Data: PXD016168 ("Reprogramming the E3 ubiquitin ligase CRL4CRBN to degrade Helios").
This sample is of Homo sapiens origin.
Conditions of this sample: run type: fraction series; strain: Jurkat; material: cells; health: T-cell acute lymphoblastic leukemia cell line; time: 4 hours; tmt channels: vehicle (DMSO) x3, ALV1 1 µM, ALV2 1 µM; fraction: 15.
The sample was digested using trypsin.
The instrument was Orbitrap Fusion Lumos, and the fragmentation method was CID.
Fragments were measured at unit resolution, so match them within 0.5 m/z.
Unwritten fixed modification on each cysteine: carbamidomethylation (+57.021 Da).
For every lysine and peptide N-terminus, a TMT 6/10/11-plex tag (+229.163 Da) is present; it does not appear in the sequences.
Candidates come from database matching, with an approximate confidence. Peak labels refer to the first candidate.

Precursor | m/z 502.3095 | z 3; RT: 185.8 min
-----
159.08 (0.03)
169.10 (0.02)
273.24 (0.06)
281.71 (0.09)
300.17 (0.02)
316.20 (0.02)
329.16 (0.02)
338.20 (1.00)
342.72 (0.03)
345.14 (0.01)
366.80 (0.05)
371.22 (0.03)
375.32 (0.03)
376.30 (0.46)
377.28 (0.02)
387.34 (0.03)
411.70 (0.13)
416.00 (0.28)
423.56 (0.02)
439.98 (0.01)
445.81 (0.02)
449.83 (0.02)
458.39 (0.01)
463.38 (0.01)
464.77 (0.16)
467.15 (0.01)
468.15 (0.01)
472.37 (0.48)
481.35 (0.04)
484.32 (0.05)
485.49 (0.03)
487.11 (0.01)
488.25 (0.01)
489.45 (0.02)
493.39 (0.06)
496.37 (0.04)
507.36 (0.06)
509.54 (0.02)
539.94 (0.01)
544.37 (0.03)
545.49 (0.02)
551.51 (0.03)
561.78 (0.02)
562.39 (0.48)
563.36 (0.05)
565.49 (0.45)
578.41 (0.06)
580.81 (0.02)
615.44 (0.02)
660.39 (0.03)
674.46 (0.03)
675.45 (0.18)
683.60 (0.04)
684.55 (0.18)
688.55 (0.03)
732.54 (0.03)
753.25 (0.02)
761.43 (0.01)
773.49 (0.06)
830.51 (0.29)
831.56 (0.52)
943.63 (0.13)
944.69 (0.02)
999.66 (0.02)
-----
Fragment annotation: 376.30 [y1], 562.39 [y2], 281.71 [y2²⁺], 675.45 [y3], 338.20 [y3²⁺], 732.54 [y4], 366.80 [y4²⁺], 660.39 [b4], 773.49 [b5], 387.34 [b5²⁺], 830.51 [b6], 416.00 [b6²⁺], 943.63 [b7], 472.37 [b7²⁺], 565.49 [b8²⁺], 544.37 [y2-H2O], 159.08 [W immonium], 377.28 [y1 13C], 563.36 [y2 13C], 944.69 [b7 13C]
Sequence: TESLLGLWK (0.99)
Matched intensity: 68% | Cleavages seen: 5 of 8 | Organism: Homo sapiens | Neutral mass: 1503.907 Da